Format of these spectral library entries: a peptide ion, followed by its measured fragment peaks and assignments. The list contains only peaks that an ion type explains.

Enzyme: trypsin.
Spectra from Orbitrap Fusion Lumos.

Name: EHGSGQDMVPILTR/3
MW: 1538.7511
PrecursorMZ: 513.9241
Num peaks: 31
104.0527 68 Imm-M
110.0712 17 Imm-H
175.1188 66 y1
183.1487 64 internal PI-CO
211.1433 31 internal PI
216.0971 22 internal QD-CO
244.0927 27 internal QD
249.0991 17 b2-H2O
259.1407 11 y2-NH3
267.1071 27 b2
276.1656 16 y2
301.1130 53 internal GQD
324.1273 12 b3
324.2272 13 internal PIL
372.2239 14 y3-NH3
389.2495 112 y3
393.1449 22 b4-H2O
411.1578 14 b4
468.1840 11 b5
502.3340 80 y4
582.3638 24 y5-NH3
596.2405 27 b6
599.3870 999 y5
693.2559 136 b7-H2O
698.4510 51 y6
711.2668 327 b7
814.3123 33 a8
824.2944 48 b8-H2O
842.3074 221 b8
913.3804 18 a9
941.3773 36 b9
ID confidence: near certain

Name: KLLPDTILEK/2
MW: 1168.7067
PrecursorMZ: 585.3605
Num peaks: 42
101.1072 50 a1
102.0548 14 Imm-E
129.1021 551 y1-H2O
130.0862 44 y1-NH3
147.1126 88 y1
199.1799 18 internal LL-CO
213.0867 15 internal PD
214.1909 26 a2
215.1379 13 internal TI
224.1754 64 b2-H2O
225.1590 73 b2-NH3
227.1746 15 internal LL
242.1860 79 b2
258.1444 73 y2-H2O
276.1548 69 y2
296.1230 35 internal PDT-H2O
314.1340 82 internal PDT
326.1684 13 internal LPD
327.2749 69 a3
337.2591 141 b3-H2O
338.2415 54 b3-NH3
355.2697 197 b3
389.2386 128 y3
399.2232 46 y7-H2O++
427.2176 117 internal LPDT
502.3232 28 y4
512.3076 82 b9++
540.3024 131 internal PDTIL
567.3504 27 b5
603.3702 124 y5
668.3986 32 b6
669.3408 89 internal PDTILE
718.3990 49 y6
763.4673 12 b7-H2O
781.4799 63 b7
797.4393 40 y7-H2O
815.4496 999 y7
894.5674 35 b8
910.5213 37 y8-H2O
928.5332 502 y8
1023.6079 44 b9
1041.6177 209 y9
ID confidence: near certain

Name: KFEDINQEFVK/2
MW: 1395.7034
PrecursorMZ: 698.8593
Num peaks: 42
101.1073 56 a1
102.0546 43 Imm-E
120.0806 334 Imm-F
129.1020 999 y1-H2O
130.0862 177 y1-NH3
147.1126 300 y1
243.1084 64 internal NQ
246.1806 185 y2
249.1225 35 internal FE-CO
258.1091 44 internal QE
258.1587 66 b2-H2O
259.1414 48 b2-NH3
276.1702 104 b2
277.1173 58 internal FE
372.1510 95 internal NQE
387.2025 63 b3-H2O
392.1440 77 internal FED
393.2484 191 y3
471.2209 33 internal DINQ
503.2142 50 b4-NH3
519.2197 63 internal NQEF
520.2386 134 b4
522.2910 116 y4
605.3299 39 a5
615.3080 44 b5-H2O
633.3228 119 b5
650.3513 92 y5
747.3649 46 b6
764.3929 297 y6
858.3964 38 b7-NH3
875.4259 120 b7
877.4823 198 y7
987.4421 125 b8-NH3
992.5038 266 y8
1004.4658 322 b8
1103.5314 54 y9-H2O
1104.5135 75 y9-NH3
1121.5446 527 y9
1151.5327 179 b9
1250.6029 98 b10
1268.6136 534 y10
1396.7039 720 precursor
ID confidence: near certain

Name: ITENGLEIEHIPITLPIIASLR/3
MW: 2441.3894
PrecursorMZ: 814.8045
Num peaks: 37
110.0709 60 Imm-H
175.1188 69 y1
183.1488 82 internal IP-CO
187.1436 121 a2
197.1282 78 b2-H2O
203.1011 15 internal TE-CO
211.1441 68 internal IP
215.1385 75 b2
231.0952 22 internal TE
251.1496 15 internal HI
267.1075 19 internal EH
294.1832 36 internal PIT-H2O
312.1903 32 internal PIT
324.2272 17 internal IPI
326.1696 20 b3-H2O
380.1929 64 internal IEH
414.1953 20 internal ENGL
425.2725 15 internal IPIT
446.2712 24 y4
509.2328 28 internal EIEH
559.3555 92 y5
568.7810 18 b10++
672.4377 32 y6
752.4664 16 y7-NH3
757.3744 16 b7
769.4918 502 y7
882.5727 61 y8
983.6219 160 y9
1096.7136 31 y10
1106.1208 18 y20-NH3++
1119.5302 17 b10-NH3
1136.5645 96 b10
1193.7585 999 y11
1249.6332 47 b11
1306.8431 74 y12
1443.9004 39 y13
2329.3020 46 y21
ID confidence: near certain

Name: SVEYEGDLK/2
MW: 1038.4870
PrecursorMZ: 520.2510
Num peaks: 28
102.0548 36 Imm-E
129.1020 140 y1-H2O
130.0861 36 y1-NH3
136.0754 28 Imm-Y
147.1126 85 y1
159.1125 999 a2
187.1074 221 b2
201.1232 15 internal VE-CO
229.1184 17 internal VE
242.1855 16 y2-H2O
260.1964 210 y2
265.1177 52 internal EY-CO
275.1028 48 internal EY-H2O
284.0872 32 internal EGD-H2O
293.1129 50 internal EY
302.0975 62 internal EGD
316.1494 41 b3
375.2226 29 y3
404.1434 31 internal EYE-H2O
415.1827 14 internal EGDL
422.1540 10 internal EYE
432.2445 162 y4
465.1607 43 internal YEGD
543.2794 44 y5-H2O
561.2872 151 y5
724.3497 266 y6
835.3812 154 y7-H2O
853.3918 565 y7
ID confidence: near certain

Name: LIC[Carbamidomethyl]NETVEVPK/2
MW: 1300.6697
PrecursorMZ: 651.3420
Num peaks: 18
129.1020 411 y1-H2O
133.0428 273 Imm-C(cam)
147.1126 190 y1
199.1801 999 a2
226.1542 100 y2-H2O
227.1750 193 b2
244.1651 850 y2
330.1632 60 internal ETV
343.2331 172 y3
387.2054 61 b3
404.1210 172 internal C[Carbamidomethyl]NE
472.2750 136 y4
505.1695 108 internal C[Carbamidomethyl]NET
571.3455 102 y5
801.4362 165 y7
915.4767 296 y8
1057.4877 133 y9-H2O
1075.5077 660 y9
ID confidence: near certain